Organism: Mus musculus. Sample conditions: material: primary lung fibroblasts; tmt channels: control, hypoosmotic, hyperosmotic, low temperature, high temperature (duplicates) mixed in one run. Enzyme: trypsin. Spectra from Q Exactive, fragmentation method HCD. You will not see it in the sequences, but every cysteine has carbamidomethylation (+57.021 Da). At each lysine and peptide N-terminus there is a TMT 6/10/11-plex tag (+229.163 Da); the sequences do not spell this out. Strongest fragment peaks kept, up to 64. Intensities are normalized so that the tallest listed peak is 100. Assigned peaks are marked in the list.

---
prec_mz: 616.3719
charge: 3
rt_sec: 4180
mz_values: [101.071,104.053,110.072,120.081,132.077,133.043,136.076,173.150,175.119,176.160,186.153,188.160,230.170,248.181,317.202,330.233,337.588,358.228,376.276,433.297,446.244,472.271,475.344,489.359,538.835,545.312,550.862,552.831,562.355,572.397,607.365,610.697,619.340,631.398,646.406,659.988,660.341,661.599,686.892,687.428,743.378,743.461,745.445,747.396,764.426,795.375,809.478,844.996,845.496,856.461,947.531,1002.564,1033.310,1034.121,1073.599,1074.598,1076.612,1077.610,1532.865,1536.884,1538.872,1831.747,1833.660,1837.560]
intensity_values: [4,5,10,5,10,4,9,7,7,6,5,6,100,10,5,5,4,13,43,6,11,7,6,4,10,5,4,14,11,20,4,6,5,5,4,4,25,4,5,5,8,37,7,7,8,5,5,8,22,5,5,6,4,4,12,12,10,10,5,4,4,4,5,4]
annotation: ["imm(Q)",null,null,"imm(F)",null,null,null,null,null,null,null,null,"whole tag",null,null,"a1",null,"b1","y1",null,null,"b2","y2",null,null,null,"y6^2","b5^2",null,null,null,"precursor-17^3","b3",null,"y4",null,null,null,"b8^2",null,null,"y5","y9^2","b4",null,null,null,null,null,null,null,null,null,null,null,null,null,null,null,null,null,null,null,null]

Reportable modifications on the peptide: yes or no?
Nope.

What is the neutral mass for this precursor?
Take the m/z, subtract 1.00728, multiply what remains by 3, and you get 1846.094 Da.

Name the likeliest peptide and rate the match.
QNFQKPGNVK (secure, 99%)

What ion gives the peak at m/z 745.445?
Assignment for m/z 745.445: y9^2, i.e. the last 9 residues (NFQKPGNVK), charge 2+.

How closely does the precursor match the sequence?
Against the calculated m/z of 616.3751, the error is -5.1 ppm.

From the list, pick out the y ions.
y1, y2, y4, y5, y6 and y9.

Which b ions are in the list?
b1, b2, b3, b4, b5 and b8.